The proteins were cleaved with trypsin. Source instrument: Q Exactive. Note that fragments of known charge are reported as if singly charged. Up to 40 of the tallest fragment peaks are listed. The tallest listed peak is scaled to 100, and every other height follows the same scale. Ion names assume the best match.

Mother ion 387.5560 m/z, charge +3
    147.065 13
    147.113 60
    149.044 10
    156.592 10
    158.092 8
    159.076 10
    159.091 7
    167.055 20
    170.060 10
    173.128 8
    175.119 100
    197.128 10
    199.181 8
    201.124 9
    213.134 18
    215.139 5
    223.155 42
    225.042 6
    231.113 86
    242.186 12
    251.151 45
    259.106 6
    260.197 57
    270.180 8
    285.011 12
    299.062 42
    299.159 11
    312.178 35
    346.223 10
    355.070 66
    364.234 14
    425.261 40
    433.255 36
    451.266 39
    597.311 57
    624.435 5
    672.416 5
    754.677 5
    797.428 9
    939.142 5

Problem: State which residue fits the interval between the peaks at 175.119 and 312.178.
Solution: A residue mass of 137.059, that of histidine (H), matches the observed gap of 137.059.

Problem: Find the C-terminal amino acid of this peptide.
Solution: Arginine, written R.

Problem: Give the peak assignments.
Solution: 175.119: y(1) | 312.178: y(2) | 156.592: y(2)++ | 425.261: y(3) | 213.134: y(3)++ | 597.311: y(5) | 299.159: y(5)++ | 797.428: y(7) | 251.151: b(2) | 364.234: b(3) | 451.266: b(4) | 158.092: y(1)-NH3 | 346.223: b(3)-H2O | 433.255: b(4)-H2O | 223.155: a(2) | 173.128: int IS-CO | 201.124: int IS

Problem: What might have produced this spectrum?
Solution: HLISLGDLHR (high)

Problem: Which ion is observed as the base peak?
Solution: Assignment for m/z 175.119: y(1), i.e. the last residue (R), charge 1+.

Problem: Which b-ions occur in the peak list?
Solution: b2, b3 and b4.

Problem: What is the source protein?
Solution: PIN domain-containing protein (smg-6, Q9BL68), residues 646 to 655.